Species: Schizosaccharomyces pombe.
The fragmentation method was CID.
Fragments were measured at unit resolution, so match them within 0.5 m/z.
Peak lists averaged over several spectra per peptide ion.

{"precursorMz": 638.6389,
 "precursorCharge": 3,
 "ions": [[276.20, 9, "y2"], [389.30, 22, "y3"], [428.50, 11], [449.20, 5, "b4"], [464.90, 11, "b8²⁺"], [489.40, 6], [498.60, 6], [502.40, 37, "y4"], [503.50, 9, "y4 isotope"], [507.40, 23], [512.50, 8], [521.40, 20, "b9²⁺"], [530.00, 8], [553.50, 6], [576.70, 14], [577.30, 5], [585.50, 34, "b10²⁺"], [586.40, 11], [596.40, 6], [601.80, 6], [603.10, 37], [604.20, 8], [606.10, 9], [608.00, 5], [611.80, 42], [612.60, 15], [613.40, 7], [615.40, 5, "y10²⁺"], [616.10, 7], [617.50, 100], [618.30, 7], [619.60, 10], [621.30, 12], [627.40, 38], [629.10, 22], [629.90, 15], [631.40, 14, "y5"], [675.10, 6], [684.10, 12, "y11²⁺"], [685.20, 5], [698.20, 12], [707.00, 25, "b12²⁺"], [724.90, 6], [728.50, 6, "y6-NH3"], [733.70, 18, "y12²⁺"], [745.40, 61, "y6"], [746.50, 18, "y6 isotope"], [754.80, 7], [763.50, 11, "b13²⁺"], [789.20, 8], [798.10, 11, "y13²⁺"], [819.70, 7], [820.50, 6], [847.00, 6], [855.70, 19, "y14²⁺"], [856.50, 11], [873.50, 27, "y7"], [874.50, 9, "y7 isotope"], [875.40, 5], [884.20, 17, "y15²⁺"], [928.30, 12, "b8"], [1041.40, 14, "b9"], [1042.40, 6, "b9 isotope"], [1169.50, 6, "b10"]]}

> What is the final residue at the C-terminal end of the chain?
Arginine [R].

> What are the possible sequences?
* M[+15.9949]GDEVHENIQNELLTR (0.99)

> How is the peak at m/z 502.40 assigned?
m/z 502.40 is assigned as y4, that is, the last 4 residues (LLTR), charge 1+.